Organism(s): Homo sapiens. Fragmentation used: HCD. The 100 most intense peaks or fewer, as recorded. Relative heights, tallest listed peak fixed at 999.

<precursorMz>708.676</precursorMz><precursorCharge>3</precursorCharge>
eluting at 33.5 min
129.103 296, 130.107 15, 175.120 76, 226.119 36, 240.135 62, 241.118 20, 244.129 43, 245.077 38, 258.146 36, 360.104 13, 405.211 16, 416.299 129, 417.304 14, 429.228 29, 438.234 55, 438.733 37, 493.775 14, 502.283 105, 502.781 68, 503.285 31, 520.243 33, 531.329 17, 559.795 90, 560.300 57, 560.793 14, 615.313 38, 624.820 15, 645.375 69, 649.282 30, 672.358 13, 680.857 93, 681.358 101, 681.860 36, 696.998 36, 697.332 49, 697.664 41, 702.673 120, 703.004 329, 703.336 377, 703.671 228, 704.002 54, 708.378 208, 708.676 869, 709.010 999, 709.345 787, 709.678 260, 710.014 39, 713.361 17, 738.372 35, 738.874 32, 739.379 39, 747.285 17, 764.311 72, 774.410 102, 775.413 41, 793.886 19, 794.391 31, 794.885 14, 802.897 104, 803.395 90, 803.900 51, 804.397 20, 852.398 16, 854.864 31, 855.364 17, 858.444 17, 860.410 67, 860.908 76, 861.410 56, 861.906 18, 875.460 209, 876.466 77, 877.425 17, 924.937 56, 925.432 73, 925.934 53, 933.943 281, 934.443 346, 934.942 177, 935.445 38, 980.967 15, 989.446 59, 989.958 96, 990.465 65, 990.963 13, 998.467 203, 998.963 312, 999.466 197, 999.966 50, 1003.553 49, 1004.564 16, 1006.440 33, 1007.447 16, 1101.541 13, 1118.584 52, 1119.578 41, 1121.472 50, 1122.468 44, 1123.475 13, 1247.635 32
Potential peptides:
1. KEFDEDLEDKTENDKIR - 0.99
PTMs: none; Monoisotopic mass: 2123.0019 Da; Explained intensity: 91%; Bond coverage: 15 of 16
Identified fragments: [(175.120, "y1"), (416.299, "y3"), (531.329, "y4"), (645.375, "y5"), (774.410, "y6"), (875.460, "y7"), (438.234, "y7^2+"), (1003.553, "y8"), (502.283, "y8^2+"), (1118.584, "y9"), (559.795, "y9^2+"), (1247.635, "y10"), (680.857, "y11^2+"), (738.372, "y12^2+"), (802.897, "y13^2+"), (860.410, "y14^2+"), (933.943, "y15^2+"), (998.467, "y16^2+"), (258.146, "b2"), (405.211, "b3"), (520.243, "b4"), (649.282, "b5"), (764.311, "b6"), (1006.440, "b8"), (1121.472, "b9"), (854.864, "b14^2+"), (858.444, "y7-NH3"), (429.228, "y7-H2O^2+"), (493.775, "y8-NH3^2+"), (1101.541, "y9-NH3"), (615.313, "y10-H2O^2+"), (793.886, "y13-H2O^2+"), (794.391, "y13-NH3^2+"), (924.937, "y15-H2O^2+"), (925.432, "y15-NH3^2+"), (989.446, "y16-H2O^2+"), (989.958, "y16-NH3^2+"), (240.135, "b2-H2O"), (241.118, "b2-NH3"), (747.285, "b6-NH3"), (702.673, "p-H2O^3+"), (703.004, "p-NH3^3+"), (708.676, "p^3+"), (244.129, "internal-DK"), (245.077, "internal-DE"), (360.104, "internal-DED"), (417.304, "y3 M+1"), (438.733, "y7^2+ M+1"), (502.781, "y8^2+ M+1"), (503.285, "y8^2+ M+2"), (560.300, "y9^2+ M+1"), (681.358, "y11^2+ M+1"), (681.860, "y11^2+ M+2"), (703.336, "p-NH3^3+ M+1"), (703.671, "p-NH3^3+ M+2"), (704.002, "p-NH3^3+ M+3"), (709.010, "p^3+ M+1"), (709.345, "p^3+ M+2"), (709.678, "p^3+ M+3"), (738.874, "y12^2+ M+1"), (739.379, "y12^2+ M+2"), (775.413, "y6 M+1"), (803.395, "y13^2+ M+1"), (803.900, "y13^2+ M+2"), (804.397, "y13^2+ M+3"), (855.364, "b14^2+ M+1"), (860.908, "y14^2+ M+1"), (861.410, "y14^2+ M+2"), (861.906, "y14^2+ M+3"), (876.466, "y7 M+1"), (925.934, "y15-NH3^2+ M+1"), (934.443, "y15^2+ M+1"), (934.942, "y15^2+ M+2"), (935.445, "y15^2+ M+3"), (990.465, "y16-NH3^2+ M+1"), (990.963, "y16-NH3^2+ M+2"), (998.963, "y16^2+ M+1"), (999.466, "y16^2+ M+2"), (999.966, "y16^2+ M+3"), (1004.564, "y8 M+1"), (1007.447, "b8 M+1"), (1119.578, "y9 M+1"), (1122.468, "b9 M+1"), (1123.475, "b9 M+2")]